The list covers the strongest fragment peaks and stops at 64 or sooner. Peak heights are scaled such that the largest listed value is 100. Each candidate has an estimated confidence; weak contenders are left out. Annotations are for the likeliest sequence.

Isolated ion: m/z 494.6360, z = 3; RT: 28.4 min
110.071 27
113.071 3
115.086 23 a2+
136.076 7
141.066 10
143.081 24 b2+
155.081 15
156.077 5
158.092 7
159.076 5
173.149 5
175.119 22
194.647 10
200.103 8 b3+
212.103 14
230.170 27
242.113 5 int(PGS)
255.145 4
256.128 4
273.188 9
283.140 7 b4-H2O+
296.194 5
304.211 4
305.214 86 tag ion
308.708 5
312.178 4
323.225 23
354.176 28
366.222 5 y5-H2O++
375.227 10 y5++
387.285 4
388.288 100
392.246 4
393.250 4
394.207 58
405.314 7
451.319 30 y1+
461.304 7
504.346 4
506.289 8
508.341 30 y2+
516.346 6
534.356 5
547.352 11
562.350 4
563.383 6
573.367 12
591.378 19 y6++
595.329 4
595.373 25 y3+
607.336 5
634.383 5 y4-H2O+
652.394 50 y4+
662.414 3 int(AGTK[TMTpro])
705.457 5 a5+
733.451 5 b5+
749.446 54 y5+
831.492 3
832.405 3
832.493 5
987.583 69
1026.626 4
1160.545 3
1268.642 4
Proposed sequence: AAGTK[TMTpro]PGSGK[TMTpro]
Confidence in the match: 99%
Formula: C52[13C]14H114N14[15N]4O19 | Intensity explained: 40% | Bonds covered: 8 of 9 | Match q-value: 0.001 | Protein: Nucleolar and coiled-body phosphoprotein 1 (Nolc1, E9Q5C9) | Protein positions: 578-587 | Protein's organism: Mus musculus | Observed mass: 1480.886 Da | Residues the ladder does not order: none

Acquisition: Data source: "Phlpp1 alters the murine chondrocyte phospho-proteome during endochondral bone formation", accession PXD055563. Origin (species): Mus musculus. Experimental condition: material: chondrocytes; extract: total protein (unenriched); fraction: 07. Digestion: trypsin. Which instrument? Orbitrap Fusion Lumos.